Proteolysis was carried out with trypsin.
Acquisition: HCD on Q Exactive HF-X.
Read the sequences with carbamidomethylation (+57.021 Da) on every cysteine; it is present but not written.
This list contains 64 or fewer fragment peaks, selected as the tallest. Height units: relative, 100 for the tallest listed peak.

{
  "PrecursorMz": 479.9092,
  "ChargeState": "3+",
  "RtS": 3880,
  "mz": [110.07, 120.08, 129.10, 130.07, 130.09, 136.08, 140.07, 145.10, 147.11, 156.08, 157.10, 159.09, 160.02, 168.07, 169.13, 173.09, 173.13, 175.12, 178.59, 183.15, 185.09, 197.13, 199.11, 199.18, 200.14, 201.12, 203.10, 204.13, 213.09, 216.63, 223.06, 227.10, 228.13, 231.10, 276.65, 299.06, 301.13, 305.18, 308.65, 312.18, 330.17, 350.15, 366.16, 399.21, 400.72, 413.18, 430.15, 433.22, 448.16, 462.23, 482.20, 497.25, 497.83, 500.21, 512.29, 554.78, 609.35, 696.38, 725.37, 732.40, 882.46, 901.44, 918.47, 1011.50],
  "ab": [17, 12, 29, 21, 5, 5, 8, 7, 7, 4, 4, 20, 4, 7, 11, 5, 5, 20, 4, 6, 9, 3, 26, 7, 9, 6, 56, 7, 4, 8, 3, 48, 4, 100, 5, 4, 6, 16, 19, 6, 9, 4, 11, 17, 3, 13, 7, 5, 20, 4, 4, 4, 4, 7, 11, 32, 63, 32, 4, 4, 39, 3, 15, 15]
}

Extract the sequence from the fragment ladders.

The precursor, m/z 479.9092 with charge state 3+, has neutral mass 1436.706 Da.

y-ion ladder, read starting at the C-terminus, from H2O plus a proton (19.018):
y1 175.12: +156.10 = R
y2 312.18: +137.06 = H
y3 399.21: +87.03 = S
y4 512.29: +113.08 = L/I
y5 609.35: +97.06 = P
y6 696.38: +87.03 = S
y7 882.46: +186.08 = W
y8 1011.50: +129.04 = E
Taking the last y ion from MH+ leaves 426.21 = a gap of unknown composition

The b series goes from the N-terminus, and its starting value is a proton (1.007):
b2 231.10: +230.09 = a gap, perhaps E + T, or M + V
b3 330.17: +99.07 = V

Given the precursor mass, the b ion at 330.17 and the y ion at 1011.50 break bonds that are 97.05 apart: P

Reading, N- to C-terminus: {230.09}VPEWSPLSHR (unresolved stretches are given as masses). L is written for L/I.

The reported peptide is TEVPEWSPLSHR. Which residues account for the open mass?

Gap 230.09 -> TE (230.090)
Its calculated mass is 1436.705 Da, and the precursor gives 1436.706.

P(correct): 0.99
Peak annotations: H immonium 110.07, internal SP-28 157.10, W immonium 159.09, internal VP-28 169.13, internal LS-28 173.13, y1 175.12, internal SP 185.09, internal VP 197.13, internal PE-28 199.11, internal LS 201.12, a2 203.10, b2-18 213.09, internal PE 227.10, b2 231.10, y5^2 305.18, y2 312.18, b3 330.17, y3 399.21, internal PEW 413.18, y7-17^2 433.22, y8-18^2 497.25, internal PEWS 500.21, y4 512.29, y9^2 554.78, y5 609.35, y6 696.38, y7 882.46, y8 1011.50